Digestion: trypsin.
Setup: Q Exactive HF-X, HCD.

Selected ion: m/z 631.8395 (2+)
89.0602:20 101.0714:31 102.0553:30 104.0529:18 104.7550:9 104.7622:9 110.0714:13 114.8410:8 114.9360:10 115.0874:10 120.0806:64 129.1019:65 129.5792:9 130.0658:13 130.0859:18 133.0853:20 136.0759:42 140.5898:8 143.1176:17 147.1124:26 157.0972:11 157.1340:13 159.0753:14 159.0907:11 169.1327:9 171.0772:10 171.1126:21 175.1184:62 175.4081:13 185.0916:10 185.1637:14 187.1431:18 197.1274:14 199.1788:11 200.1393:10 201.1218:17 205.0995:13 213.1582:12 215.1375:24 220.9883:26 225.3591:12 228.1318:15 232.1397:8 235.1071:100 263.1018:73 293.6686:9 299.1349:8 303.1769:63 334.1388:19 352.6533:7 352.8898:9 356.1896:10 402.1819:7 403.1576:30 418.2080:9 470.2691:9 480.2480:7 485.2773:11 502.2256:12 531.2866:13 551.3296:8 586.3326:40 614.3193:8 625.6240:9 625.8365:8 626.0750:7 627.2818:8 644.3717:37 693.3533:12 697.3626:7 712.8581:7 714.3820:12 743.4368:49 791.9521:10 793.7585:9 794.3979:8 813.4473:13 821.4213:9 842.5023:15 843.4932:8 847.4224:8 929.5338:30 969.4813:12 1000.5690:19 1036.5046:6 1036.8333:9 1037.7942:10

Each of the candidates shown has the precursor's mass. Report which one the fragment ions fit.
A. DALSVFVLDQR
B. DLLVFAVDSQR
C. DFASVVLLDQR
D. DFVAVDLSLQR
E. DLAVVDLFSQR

Choose C, DFASVVLLDQR.

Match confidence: 99%
Fragment ions: {"101.0714": "immonium Q", "120.0806": "immonium F", "175.1184": "y1", "235.1071": "a2", "263.1018": "b2", "303.1769": "y2", "334.1388": "b3", "403.1576": "b4-H2O", "418.2080": "y3", "502.2256": "b5-H2O", "531.2866": "y4", "644.3717": "y5", "714.3820": "b7-H2O", "743.4368": "y6", "842.5023": "y7", "929.5338": "y8", "1000.5690": "y9"}